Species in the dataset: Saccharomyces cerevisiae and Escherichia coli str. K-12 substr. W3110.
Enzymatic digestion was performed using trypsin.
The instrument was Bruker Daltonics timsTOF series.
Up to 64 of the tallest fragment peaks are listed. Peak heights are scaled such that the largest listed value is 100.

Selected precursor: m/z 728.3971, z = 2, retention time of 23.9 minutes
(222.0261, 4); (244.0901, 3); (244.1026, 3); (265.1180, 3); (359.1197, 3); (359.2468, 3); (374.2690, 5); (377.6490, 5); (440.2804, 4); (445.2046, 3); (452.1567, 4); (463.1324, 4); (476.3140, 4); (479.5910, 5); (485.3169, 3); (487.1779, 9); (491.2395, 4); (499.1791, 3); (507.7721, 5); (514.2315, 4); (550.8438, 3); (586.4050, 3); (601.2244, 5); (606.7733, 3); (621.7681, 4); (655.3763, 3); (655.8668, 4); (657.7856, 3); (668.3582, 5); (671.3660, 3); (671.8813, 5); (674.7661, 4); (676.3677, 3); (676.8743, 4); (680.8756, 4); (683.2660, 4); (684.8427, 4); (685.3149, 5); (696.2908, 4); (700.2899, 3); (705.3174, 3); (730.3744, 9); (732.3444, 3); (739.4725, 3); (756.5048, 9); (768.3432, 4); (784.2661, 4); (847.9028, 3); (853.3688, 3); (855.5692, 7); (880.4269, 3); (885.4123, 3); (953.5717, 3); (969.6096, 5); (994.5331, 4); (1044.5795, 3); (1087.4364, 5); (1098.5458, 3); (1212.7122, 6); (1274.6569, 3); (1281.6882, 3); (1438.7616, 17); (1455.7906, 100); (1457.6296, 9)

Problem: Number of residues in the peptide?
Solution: Residue count: 13.

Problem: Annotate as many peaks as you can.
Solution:
359.2468	y3 +ALR
586.4050	y5 +KV
756.5048	y7 +GI
855.5692	y8 +V
969.6096	y9 +N
485.3169	y9^2
1212.7122	y11 +DQ
671.3660	y12^2 +E
244.0901	b2 +NE
359.1197	b3 +D
487.1779	b4 +Q
601.2244	b5 +N
700.2899	b6 +V
1281.6882	b12
739.4725	y7-NH3
683.2660	b6-NH3
853.3688	b8-NH3
491.2395	b9-NH3^2
1455.7906	precursor

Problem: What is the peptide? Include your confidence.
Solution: NEDQNVGIKVALR (prob. 0.99)

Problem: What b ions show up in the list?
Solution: b2, b3, b4, b5, b6 and b12.

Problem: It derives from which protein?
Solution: Chaperonin GroEL (groEL, P0A6F7, Escherichia coli), residues 433 to 445.